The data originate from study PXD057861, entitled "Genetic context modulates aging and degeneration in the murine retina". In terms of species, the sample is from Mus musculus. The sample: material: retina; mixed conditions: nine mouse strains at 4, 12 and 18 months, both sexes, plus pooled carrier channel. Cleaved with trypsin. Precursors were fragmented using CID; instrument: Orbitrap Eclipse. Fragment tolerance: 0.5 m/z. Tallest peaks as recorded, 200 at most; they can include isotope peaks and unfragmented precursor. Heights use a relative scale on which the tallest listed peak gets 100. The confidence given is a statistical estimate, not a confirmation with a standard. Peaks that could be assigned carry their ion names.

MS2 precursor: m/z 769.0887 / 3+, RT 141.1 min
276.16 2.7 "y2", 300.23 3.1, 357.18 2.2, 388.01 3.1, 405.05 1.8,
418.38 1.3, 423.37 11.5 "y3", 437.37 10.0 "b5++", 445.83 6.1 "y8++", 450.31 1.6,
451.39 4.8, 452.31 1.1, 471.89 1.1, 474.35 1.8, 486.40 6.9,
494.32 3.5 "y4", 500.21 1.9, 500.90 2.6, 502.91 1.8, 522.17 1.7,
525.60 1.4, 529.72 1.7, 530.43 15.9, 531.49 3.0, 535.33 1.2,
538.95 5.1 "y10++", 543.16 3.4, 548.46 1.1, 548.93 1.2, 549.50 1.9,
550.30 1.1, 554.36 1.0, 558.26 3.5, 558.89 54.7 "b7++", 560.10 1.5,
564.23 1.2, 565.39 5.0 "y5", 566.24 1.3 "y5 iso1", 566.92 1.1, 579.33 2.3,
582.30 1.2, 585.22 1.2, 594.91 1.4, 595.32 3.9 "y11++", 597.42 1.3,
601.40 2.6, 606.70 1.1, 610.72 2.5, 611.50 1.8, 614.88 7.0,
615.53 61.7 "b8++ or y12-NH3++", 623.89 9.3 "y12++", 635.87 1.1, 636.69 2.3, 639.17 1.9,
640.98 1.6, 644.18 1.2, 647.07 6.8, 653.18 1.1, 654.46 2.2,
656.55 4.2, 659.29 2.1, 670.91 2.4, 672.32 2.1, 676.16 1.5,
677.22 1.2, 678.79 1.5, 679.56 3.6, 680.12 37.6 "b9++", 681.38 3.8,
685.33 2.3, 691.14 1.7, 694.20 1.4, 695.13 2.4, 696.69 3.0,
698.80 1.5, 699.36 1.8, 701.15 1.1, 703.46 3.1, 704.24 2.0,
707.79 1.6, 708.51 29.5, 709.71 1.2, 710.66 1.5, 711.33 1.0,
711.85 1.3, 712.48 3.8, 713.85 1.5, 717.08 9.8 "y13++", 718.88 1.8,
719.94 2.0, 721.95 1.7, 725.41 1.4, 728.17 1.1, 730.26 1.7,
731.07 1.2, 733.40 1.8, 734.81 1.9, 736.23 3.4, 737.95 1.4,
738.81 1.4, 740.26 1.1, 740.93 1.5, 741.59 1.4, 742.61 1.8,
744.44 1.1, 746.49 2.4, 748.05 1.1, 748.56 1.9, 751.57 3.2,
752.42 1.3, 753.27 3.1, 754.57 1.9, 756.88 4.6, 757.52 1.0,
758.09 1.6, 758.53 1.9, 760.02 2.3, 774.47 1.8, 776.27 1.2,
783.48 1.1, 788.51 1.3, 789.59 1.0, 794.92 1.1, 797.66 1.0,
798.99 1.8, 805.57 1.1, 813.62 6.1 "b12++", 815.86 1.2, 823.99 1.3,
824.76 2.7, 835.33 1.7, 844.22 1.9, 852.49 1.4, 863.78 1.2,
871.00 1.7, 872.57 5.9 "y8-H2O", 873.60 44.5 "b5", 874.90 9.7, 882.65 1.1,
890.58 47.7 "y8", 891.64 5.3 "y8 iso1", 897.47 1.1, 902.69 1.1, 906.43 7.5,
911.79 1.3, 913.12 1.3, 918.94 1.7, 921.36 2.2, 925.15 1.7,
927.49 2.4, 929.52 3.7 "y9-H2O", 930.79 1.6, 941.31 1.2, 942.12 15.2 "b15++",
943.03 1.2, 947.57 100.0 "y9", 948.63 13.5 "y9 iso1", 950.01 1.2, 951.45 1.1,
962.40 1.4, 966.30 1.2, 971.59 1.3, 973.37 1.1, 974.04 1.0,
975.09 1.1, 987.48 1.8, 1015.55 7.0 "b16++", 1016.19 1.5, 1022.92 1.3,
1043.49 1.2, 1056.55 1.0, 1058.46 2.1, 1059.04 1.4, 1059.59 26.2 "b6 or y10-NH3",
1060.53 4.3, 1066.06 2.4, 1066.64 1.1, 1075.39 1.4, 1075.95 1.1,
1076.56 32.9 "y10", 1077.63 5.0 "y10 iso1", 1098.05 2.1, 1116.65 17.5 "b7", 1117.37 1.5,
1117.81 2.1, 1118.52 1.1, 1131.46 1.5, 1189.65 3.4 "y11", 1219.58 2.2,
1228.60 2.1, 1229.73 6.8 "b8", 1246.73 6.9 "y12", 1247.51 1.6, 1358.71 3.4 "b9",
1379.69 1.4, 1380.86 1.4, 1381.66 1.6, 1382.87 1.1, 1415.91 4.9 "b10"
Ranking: {"[TMTpro]-LIQDVWGIEGPIDAAFTR": "99%"}
Elemental formula: C100[13C]7H166N24[15N]2O30
Theoretical neutral mass: 2304.2439 Da
Mass error: +0.2 ppm
Cleavages seen: 11 of 17
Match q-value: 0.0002
Protein: Vitronectin (Vtn, P29788)
Location: 194-211
Organism: Mus musculus